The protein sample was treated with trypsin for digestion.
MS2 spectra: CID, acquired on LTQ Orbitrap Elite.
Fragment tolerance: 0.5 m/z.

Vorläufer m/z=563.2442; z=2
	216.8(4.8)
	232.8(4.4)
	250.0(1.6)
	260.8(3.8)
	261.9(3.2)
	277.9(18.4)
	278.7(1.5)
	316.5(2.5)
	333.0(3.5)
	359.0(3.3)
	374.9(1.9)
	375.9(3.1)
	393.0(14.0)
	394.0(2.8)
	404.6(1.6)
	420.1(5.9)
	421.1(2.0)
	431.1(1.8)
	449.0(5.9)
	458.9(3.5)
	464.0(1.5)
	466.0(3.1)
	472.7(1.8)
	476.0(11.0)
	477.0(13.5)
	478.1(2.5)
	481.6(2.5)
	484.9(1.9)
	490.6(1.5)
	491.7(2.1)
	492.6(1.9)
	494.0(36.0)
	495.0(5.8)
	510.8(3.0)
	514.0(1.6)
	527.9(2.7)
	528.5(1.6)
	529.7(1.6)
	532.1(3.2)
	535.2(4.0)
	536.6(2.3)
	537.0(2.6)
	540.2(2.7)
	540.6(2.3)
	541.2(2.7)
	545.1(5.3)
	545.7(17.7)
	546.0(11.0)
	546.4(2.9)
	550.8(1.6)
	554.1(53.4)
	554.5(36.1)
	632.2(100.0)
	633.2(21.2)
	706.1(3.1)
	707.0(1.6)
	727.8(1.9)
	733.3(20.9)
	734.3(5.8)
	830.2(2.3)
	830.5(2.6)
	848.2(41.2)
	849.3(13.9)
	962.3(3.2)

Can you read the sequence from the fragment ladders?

The neutral mass of the precursor (m/z 563.2442, 2+) is 1124.474 Da.

The y-ion series, read from the C-terminus, with a start of 19.018 (water plus a proton):
y(n) 333.0: +314.0 = tentatively K/Q + W, order unknown
y(n) 420.1: +87.1 = S
y(n) 535.2: +115.1 = D
y(n) 632.2: +97.0 = P
y(n) 733.3: +101.1 = T
y(n) 848.2: +114.9 = D
y(n) 962.3: +114.1 = N
From the last y ion up to MH+: 163.2 = Y

b ions read from the N-terminal end; the starting point is a proton (1.007):
b2 277.9: +276.9 = tentatively N + Y, order unknown
b3 393.0: +115.1 = D
b4 494.0: +101.0 = T
b6 706.1: +212.1 = tentatively D + P, or L/I + V, order unknown

Together the steps give YNDTPDS(314.0 Da), with each open stretch written as its mass.

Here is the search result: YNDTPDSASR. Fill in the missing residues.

The gap of 314.0 is ASR, calculated 314.170.
The peptide's calculated mass is 1124.473 Da.

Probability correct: 0.99
Ion assignments:
333.0 y3
420.1 y4
535.2 y5
632.2 y6
316.5 y6++
733.3 y7
848.2 y8
962.3 y9
481.6 y9++
277.9 b2
393.0 b3
494.0 b4
706.1 b6
830.2 y8-H2O
375.9 b3-NH3
476.0 b4-H2O
477.0 b4-NH3
466.0 a4
554.1 p-H2O++
394.0 b3 13C
421.1 y4 13C
478.1 b4-NH3 13C
495.0 b4 13C
633.2 y6 13C
707.0 b6 13C
734.3 y7 13C
849.3 y8 13C